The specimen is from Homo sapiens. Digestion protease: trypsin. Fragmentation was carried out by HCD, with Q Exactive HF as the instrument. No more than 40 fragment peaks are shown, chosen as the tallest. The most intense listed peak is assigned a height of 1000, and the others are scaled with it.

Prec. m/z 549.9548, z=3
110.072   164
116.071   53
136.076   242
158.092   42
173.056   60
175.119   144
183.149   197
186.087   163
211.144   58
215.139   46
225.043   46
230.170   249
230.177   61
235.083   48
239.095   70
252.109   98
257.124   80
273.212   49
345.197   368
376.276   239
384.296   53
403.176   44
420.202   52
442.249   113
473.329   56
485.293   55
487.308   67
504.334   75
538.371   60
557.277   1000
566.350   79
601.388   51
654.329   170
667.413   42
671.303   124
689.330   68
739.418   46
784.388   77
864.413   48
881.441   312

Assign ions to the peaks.
y1 +R at 175.119 | y3 +NM at 420.202 | y5 +NH at 671.303 | y6 +L at 784.388 | y7 +P at 881.441 | b1 +(tmt)-D at 345.197 | b2 +P at 442.249 | b3 +D at 557.277 | b4 +P at 654.329 | y1-NH3 at 158.092 | y3-NH3 at 403.176 | y7-NH3 at 864.413 | internal-PI-CO at 183.149 | internal-PI at 211.144 | internal-NH at 252.109 | H immonium at 110.072 | intact tag at 230.170

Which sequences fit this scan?
(tmt)-DPDPIPLNHNMR
Confidence in the match: secure, 99%
Other possibilities: none found

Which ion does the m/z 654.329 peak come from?
The ion b4 accounts for m/z 654.329: the first 4 residues (DPDP), charge 1+.